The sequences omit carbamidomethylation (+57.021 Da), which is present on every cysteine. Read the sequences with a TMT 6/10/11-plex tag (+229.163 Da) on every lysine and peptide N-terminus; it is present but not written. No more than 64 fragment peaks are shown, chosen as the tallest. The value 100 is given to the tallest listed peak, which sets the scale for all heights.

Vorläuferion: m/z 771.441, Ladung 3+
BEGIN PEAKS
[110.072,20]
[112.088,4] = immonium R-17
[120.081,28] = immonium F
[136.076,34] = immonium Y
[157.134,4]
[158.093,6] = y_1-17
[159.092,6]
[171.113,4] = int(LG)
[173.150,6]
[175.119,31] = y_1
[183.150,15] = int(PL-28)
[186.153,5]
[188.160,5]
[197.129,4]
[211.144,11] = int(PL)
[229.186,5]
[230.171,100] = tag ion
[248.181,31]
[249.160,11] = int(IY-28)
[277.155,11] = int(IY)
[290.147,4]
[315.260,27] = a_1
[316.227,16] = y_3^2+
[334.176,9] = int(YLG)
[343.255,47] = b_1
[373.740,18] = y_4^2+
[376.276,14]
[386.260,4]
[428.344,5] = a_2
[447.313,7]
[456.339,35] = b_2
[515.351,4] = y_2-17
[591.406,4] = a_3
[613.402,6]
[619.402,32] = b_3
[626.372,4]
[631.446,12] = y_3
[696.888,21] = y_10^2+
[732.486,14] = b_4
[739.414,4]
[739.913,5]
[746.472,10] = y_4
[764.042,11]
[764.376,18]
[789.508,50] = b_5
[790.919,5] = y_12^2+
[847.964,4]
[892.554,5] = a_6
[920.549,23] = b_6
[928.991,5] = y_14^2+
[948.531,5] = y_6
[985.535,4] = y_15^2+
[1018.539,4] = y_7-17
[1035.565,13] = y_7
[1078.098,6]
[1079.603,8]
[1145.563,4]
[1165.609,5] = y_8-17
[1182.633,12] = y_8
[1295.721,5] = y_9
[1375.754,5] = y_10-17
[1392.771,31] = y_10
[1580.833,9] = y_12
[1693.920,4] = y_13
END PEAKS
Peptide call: IIYLGMPLFSSDDVKR, probability 99%
Mods: only the fixed ones | Molecular formula: C101[13C]8H176N22[15N]2O28S | Monoisotopic mass: 2311.3016 Da | Share of listed intensity explained: 79% | Bonds covered: 13 of 15 | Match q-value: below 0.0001 | Protein match: Putative ATP-dependent Clp protease proteolytic subunit-like (clpR, Q9L4P4) | Residues: 34-49 | Organism: Synechococcus elongatus | Measured neutral mass: 2311.301 Da

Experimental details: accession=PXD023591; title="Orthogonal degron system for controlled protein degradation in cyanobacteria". Sample source (organism): Synechococcus elongatus PCC 7942 = FACHB-805. Acetone precipitation, TFE-assisted reduction/alkylation, trypsin/LysC digestion, C18 StageTip cleanup, TMT labelling and pooling; nanoLC C18 125-min gradient on Q Exactive HF-X, top-15 HCD DDA. Sample conditions: strain: PCC 7942; method: TMT labelling, nanoLC-MS/MS Q Exactive HF-X, HCD DDA; mixed conditions: uninduced, 2 h induced, 4 h induced degron system (3 replicates each). Proteolysis: trypsin.